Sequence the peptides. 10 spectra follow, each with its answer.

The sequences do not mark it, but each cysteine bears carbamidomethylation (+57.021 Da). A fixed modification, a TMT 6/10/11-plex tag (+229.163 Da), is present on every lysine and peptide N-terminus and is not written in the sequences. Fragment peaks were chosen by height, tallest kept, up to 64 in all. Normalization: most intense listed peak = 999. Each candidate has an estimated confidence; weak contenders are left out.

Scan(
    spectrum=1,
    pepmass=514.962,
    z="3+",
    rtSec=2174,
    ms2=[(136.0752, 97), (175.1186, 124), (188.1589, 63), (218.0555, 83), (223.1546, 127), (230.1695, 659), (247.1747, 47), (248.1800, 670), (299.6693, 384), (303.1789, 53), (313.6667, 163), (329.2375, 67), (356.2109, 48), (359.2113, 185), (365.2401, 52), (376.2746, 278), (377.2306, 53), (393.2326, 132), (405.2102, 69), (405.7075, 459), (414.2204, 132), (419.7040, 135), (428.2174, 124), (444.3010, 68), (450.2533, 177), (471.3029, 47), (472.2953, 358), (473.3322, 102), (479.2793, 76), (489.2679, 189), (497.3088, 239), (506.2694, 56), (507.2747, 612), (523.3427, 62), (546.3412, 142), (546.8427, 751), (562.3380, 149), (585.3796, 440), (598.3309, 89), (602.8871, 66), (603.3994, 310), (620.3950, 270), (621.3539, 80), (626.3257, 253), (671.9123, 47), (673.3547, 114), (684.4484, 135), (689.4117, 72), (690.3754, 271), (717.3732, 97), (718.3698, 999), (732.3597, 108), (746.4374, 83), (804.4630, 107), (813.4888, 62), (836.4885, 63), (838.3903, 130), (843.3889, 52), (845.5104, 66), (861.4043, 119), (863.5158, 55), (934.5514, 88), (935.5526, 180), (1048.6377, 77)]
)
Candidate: VCHLLEGEK (probable)
Order not fixed by the main ion series: L5-E6, G7-E8
Labelled peaks:
* 230.1695 = cleaved tag
* 313.6667 = b3^2
* 329.2375 = b1
* 376.2746 = y1
* 489.2679 = b2
* 562.3380 = y3
* 598.3309 = a3
* 626.3257 = b3
* 804.4630 = y5

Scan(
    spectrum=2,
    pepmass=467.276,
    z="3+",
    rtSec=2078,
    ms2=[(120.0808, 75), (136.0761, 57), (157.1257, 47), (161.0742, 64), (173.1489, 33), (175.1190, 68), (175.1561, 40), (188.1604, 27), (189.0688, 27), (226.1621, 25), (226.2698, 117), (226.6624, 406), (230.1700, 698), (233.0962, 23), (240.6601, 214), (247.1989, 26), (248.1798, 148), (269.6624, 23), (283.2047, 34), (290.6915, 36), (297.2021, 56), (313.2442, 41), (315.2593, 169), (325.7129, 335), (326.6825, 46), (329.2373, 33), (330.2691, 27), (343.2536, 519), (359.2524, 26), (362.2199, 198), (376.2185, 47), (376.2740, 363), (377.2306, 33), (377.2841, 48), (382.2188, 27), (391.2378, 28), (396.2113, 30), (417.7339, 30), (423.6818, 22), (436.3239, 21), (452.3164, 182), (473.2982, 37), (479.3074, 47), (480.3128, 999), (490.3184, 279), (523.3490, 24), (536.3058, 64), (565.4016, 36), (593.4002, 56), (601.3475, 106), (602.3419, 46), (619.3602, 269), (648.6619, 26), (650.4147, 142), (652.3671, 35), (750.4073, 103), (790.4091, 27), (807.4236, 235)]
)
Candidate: LHIGMENK (confident)
Order not fixed by the main ion series: none
Labelled peaks:
* 161.0742 = int. GM-CO
* 189.0688 = int. GM
* 230.1700 = cleaved tag
* 240.6601 = b2^2
* 297.2021 = b3^2
* 315.2593 = a1
* 325.7129 = b4^2
* 343.2536 = b1
* 359.2524 = y1-NH3
* 376.2740 = y1
* 452.3164 = a2
* 480.3128 = b2
* 490.3184 = y2
* 565.4016 = a3
* 593.4002 = b3
* 601.3475 = y3-H2O
* 619.3602 = y3
* 650.4147 = b4
* 750.4073 = y4
* 807.4236 = y5

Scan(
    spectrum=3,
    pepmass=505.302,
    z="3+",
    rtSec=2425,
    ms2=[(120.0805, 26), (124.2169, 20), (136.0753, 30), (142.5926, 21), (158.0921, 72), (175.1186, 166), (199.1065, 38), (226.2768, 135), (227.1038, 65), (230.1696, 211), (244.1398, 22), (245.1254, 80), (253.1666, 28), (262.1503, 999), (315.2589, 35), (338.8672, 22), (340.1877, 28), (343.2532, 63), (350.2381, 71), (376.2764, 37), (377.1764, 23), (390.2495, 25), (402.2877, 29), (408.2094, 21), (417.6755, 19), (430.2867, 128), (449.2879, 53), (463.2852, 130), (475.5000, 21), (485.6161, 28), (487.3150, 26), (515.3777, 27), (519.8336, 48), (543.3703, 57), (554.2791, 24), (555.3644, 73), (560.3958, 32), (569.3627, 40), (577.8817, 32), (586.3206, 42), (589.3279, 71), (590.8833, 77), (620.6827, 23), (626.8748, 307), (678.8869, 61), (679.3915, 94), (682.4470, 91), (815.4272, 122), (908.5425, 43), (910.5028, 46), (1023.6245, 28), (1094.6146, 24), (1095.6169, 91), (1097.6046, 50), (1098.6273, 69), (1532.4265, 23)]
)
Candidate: LSLRPELVDSR (confident)
Order not fixed by the main ion series: P5-E6, L7-V8
Labelled peaks:
* 158.0921 = y1-NH3
* 175.1186 = y1
* 199.1065 = int. PE-CO
* 227.1038 = int. PE
* 230.1696 = cleaved tag
* 244.1398 = y2-H2O
* 245.1254 = y2-NH3
* 262.1503 = y2
* 315.2589 = a1
* 340.1877 = int. PEL
* 343.2532 = b1
* 350.2381 = b4^2
* 377.1764 = y3
* 390.2495 = b5-NH3^2
* 402.2877 = a2
* 430.2867 = b2
* 463.2852 = b6^2
* 515.3777 = a3
* 543.3703 = b3
* 554.2791 = int. PELVD
* 569.3627 = b8^2
* 586.3206 = y10^2
* 589.3279 = y5
* 626.8748 = b9^2
* 682.4470 = b4-NH3
* 815.4272 = y7
* 908.5425 = b6-NH3

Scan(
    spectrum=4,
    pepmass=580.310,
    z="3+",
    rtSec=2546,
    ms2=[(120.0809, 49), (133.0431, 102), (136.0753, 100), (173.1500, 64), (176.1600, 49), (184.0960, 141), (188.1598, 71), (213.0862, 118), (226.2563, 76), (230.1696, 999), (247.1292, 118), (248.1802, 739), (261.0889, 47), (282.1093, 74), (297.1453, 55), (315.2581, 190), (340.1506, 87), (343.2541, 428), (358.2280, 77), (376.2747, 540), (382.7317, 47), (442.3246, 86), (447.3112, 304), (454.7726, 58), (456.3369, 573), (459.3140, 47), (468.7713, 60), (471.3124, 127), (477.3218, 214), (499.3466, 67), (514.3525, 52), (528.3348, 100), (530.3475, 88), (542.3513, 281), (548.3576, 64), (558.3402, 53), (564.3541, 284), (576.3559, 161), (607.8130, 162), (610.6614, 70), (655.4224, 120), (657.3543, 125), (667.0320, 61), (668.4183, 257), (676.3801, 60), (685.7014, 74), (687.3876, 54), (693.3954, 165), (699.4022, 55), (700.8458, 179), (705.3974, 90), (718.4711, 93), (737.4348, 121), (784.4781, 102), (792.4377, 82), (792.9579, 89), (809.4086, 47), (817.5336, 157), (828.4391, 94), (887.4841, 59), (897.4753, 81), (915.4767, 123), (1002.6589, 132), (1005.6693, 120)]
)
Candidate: IIPDCSMESTK (confident)
Order not fixed by the main ion series: P3-D4
Labelled peaks:
* 133.0431 = Imm-C(cam)
* 230.1696 = cleaved tag
* 315.2581 = a1
* 343.2541 = b1
* 376.2747 = y1
* 456.3369 = b2
* 459.3140 = y2-H2O
* 477.3218 = y2
* 564.3541 = y3
* 668.4183 = b4
* 693.3954 = y4
* 828.4391 = b5
* 887.4841 = a6
* 897.4753 = b6-H2O
* 915.4767 = b6

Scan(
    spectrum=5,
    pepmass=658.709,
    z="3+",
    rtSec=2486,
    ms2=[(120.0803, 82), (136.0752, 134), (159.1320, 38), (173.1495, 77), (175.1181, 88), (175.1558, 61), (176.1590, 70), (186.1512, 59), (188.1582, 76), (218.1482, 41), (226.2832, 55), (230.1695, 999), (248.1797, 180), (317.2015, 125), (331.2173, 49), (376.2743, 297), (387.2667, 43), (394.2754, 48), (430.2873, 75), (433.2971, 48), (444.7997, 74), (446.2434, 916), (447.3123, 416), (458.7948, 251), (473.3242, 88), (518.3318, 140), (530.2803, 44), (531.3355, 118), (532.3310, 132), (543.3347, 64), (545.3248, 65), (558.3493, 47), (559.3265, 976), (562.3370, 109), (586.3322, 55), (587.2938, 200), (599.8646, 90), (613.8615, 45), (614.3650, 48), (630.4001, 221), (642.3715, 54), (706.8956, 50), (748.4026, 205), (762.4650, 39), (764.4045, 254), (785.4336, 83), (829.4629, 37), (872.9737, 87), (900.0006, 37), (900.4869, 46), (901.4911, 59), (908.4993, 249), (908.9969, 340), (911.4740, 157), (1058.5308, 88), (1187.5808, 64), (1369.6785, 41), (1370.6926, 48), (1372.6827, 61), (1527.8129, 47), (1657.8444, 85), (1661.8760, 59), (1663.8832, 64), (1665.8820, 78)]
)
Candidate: SLKEFYGEDAK (confident)
Order not fixed by the main ion series: none
Labelled peaks:
* 120.0803 = Imm-F
* 136.0752 = Imm-Y
* 230.1695 = cleaved tag
* 317.2015 = b1
* 376.2743 = y1
* 394.2754 = b3^2
* 430.2873 = b2
* 447.3123 = y2
* 458.7948 = b4^2
* 532.3310 = b5^2
* 562.3370 = y3
* 613.8615 = b6^2
* 614.3650 = b6^2 M+1
* 642.3715 = b7^2
* 706.8956 = b8^2
* 748.4026 = y5
* 764.4045 = b9^2
* 829.4629 = y10^2
* 911.4740 = y6
* 1058.5308 = y7
* 1187.5808 = y8
* 1527.8129 = b9

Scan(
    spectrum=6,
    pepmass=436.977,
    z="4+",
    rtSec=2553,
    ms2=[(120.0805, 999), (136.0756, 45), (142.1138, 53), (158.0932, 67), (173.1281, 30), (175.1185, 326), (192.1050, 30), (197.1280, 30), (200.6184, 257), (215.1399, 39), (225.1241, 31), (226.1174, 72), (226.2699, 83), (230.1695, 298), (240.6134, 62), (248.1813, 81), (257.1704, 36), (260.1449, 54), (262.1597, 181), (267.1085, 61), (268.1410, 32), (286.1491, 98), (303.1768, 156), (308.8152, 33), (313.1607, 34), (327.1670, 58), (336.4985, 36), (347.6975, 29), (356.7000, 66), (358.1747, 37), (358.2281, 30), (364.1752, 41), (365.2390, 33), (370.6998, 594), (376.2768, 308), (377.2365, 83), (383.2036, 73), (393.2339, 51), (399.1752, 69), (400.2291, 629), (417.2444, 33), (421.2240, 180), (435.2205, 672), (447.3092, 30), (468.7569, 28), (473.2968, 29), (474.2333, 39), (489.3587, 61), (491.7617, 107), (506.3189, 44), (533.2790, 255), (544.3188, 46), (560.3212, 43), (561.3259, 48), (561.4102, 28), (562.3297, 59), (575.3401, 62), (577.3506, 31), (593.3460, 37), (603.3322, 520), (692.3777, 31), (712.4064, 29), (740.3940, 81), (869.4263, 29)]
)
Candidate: FPEHELTFDPQR (confident)
Order not fixed by the main ion series: P2-E3, T7-D9
Labelled peaks:
* 120.0805 = Imm-F
* 158.0932 = y1-NH3
* 175.1185 = y1
* 192.1050 = y3-NH3^2
* 197.1280 = int. LT-H2O
* 200.6184 = y3^2
* 215.1399 = int. LT
* 226.1174 = int. PQ
* 230.1695 = cleaved tag
* 267.1085 = int. EH
* 286.1491 = y2-NH3
* 303.1768 = y2
* 370.6998 = b4^2
* 377.2365 = b1
* 383.2036 = y3-NH3
* 400.2291 = y3
* 435.2205 = b5^2
* 491.7617 = b6^2
* 533.2790 = b7-H2O^2
* 575.3401 = a3
* 603.3322 = b3
* 740.3940 = b4
* 869.4263 = b5

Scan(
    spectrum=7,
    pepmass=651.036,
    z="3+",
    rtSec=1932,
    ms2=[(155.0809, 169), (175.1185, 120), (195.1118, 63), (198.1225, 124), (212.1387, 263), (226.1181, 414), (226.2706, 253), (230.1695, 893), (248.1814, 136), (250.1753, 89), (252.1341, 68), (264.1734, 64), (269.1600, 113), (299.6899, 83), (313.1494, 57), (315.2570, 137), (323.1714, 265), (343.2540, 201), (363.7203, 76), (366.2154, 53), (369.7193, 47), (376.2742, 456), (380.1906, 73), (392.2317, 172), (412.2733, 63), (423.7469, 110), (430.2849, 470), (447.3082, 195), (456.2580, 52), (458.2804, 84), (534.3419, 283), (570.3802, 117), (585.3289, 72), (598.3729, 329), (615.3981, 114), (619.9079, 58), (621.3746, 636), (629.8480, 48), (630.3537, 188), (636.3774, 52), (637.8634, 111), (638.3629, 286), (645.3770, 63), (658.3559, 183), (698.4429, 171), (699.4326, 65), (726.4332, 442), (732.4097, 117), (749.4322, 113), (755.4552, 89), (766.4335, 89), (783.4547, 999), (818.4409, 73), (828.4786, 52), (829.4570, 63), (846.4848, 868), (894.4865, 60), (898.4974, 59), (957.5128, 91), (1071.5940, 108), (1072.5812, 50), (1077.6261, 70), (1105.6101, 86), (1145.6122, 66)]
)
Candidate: LSPAQGPPQPQSSAK (confident)
Order not fixed by the main ion series: P3-A4, P8-Q9
Labelled peaks:
* 155.0809 = int. GP
* 195.1118 = int. PP
* 198.1225 = int. PQ-CO
* 226.1181 = int. PQ
* 230.1695 = cleaved tag
* 252.1341 = int. GPP
* 313.1494 = int. PQS
* 315.2570 = a1
* 323.1714 = int. PPQ
* 343.2540 = b1
* 366.2154 = y5-H2O^2
* 376.2742 = y1
* 380.1906 = int. QGPP
* 412.2733 = b2-H2O
* 423.7469 = y6^2
* 430.2849 = b2
* 447.3082 = y2
* 534.3419 = y3
* 570.3802 = a4
* 598.3729 = b4
* 621.3746 = y4
* 726.4332 = b5
* 732.4097 = y5-NH3
* 749.4322 = y5
* 755.4552 = a6
* 766.4335 = b6-NH3
* 783.4547 = b6
* 828.4786 = y6-H2O
* 829.4570 = y6-NH3
* 846.4848 = y6
* 957.5128 = y7-NH3
* 1071.5940 = y8
* 1077.6261 = a9
* 1105.6101 = b9

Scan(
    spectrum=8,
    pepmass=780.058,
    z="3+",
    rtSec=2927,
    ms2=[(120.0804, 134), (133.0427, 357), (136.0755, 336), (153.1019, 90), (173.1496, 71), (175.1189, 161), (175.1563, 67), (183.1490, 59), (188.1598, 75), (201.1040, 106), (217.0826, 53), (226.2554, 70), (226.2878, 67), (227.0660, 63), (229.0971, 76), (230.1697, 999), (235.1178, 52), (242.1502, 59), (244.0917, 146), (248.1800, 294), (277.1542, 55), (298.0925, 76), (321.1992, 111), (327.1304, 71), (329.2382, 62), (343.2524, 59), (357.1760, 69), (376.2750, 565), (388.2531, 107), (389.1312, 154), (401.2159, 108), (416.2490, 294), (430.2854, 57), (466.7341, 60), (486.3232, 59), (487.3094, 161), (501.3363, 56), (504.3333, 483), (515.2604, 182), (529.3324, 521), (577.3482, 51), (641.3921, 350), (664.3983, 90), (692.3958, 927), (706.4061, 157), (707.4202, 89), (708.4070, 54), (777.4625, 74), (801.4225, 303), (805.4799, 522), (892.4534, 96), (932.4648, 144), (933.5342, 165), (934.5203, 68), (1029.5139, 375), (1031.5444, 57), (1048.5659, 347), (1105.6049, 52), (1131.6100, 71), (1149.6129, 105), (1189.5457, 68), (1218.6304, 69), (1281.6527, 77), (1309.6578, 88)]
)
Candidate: WLYIQDTCPMCHQK (confident)
Order not fixed by the main ion series: none
Labelled peaks:
* 133.0427 = Imm-C(cam)
* 136.0755 = Imm-Y
* 217.0826 = int. DT
* 230.1697 = cleaved tag
* 242.1502 = int. IQ
* 244.0917 = int. QD
* 277.1542 = int. LY
* 321.1992 = y3^2
* 357.1760 = int. IQD
* 376.2750 = y1
* 388.2531 = a1
* 389.1312 = int. CPM
* 401.2159 = y4^2
* 416.2490 = b1
* 466.7341 = y5^2
* 486.3232 = y2-H2O
* 487.3094 = y2-NH3
* 501.3363 = a2
* 504.3333 = y2
* 515.2604 = y6^2
* 529.3324 = b2
* 641.3921 = y3
* 664.3983 = a3
* 692.3958 = b3
* 801.4225 = y4
* 805.4799 = b4
* 932.4648 = y5
* 933.5342 = b5
* 1029.5139 = y6
* 1031.5444 = b6-NH3
* 1048.5659 = b6
* 1131.6100 = b7-H2O
* 1149.6129 = b7
* 1189.5457 = y7

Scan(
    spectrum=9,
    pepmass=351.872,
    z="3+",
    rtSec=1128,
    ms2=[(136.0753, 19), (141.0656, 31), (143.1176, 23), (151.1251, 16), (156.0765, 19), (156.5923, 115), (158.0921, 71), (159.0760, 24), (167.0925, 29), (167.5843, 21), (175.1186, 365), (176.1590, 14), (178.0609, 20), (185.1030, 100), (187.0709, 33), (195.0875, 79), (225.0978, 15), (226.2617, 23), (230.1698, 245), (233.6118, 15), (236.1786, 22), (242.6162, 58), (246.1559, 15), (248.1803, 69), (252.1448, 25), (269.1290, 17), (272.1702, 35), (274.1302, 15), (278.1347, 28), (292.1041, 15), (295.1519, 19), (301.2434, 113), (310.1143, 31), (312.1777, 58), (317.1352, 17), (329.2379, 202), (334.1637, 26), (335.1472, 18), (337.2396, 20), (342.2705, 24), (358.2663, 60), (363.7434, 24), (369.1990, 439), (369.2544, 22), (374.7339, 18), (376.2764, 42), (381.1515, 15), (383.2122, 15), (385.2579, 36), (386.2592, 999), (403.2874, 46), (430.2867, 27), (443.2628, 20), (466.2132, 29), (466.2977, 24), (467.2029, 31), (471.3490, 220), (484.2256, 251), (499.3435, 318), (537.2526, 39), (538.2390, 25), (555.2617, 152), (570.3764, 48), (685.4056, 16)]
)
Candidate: VGIADGHR (confident)
Order not fixed by the main ion series: none
Labelled peaks:
* 156.5923 = y2^2
* 158.0921 = y1-NH3
* 159.0760 = int. AD-CO
* 167.0925 = int. GH-CO
* 175.1186 = y1
* 185.1030 = y3^2
* 187.0709 = int. AD
* 195.0875 = int. GH
* 230.1698 = cleaved tag
* 233.6118 = y4-H2O^2
* 242.6162 = y4^2
* 269.1290 = y5-H2O^2
* 278.1347 = y5^2
* 295.1519 = y2-NH3
* 301.2434 = a1
* 310.1143 = int. DGH
* 312.1777 = y2
* 329.2379 = b1
* 358.2663 = a2
* 369.1990 = y3
* 381.1515 = int. ADGH
* 386.2592 = b2
* 466.2132 = y4-H2O
* 467.2029 = y4-NH3
* 471.3490 = a3
* 484.2256 = y4
* 499.3435 = b3
* 537.2526 = y5-H2O
* 538.2390 = y5-NH3
* 555.2617 = y5
* 570.3764 = b4
* 685.4056 = b5

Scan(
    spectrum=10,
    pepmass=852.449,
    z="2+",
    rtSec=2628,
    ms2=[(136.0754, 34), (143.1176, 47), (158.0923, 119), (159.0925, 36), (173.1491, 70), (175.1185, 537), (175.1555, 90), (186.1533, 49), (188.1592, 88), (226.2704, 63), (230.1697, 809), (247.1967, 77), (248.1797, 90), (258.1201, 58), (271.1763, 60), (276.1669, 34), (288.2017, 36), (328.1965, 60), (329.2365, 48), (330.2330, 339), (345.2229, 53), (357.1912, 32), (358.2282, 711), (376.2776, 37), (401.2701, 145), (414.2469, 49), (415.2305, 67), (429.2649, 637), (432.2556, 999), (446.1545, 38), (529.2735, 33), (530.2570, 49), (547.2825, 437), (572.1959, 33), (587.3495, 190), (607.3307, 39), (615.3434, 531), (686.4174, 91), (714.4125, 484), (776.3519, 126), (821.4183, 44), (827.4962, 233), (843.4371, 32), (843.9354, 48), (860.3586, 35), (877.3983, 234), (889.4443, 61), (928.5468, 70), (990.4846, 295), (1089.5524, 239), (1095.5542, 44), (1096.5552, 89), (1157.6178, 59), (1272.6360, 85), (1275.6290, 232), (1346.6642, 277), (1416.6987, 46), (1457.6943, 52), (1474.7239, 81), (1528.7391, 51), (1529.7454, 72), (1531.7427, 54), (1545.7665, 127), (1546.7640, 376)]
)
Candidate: QAWVITGGDDSGIR (confident)
Order not fixed by the main ion series: G7-D9
Labelled peaks:
* 158.0923 = y1-NH3
* 159.0925 = Imm-W
* 175.1185 = y1
* 230.1697 = cleaved tag
* 271.1763 = y2-NH3
* 288.2017 = y2
* 328.1965 = y3-NH3
* 330.2330 = a1
* 345.2229 = y3
* 357.1912 = int. AWV
* 358.2282 = b1
* 401.2701 = a2
* 414.2469 = y4-H2O
* 415.2305 = y4-NH3
* 429.2649 = b2
* 432.2556 = y4
* 529.2735 = y5-H2O
* 530.2570 = y5-NH3
* 547.2825 = y5
* 587.3495 = a3
* 615.3434 = b3
* 686.4174 = a4
* 714.4125 = b4
* 776.3519 = y8
* 827.4962 = b5
* 843.4371 = parent-H2O^2
* 843.9354 = parent-NH3^2
* 877.3983 = y9
* 928.5468 = b6
* 990.4846 = y10
* 1089.5524 = y11
* 1157.6178 = b9
* 1272.6360 = b10
* 1275.6290 = y12
* 1346.6642 = y13
* 1416.6987 = b12

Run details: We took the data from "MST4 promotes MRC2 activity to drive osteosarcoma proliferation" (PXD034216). The sample was sourced from Homo sapiens. Experimental condition: strain: SaOS-2; material: osteosarcoma cells; tmt mix: MST4 overexpression and empty vector control, three replicates each. Protease: trypsin. Fragmentation: HCD; instrument: Orbitrap Fusion.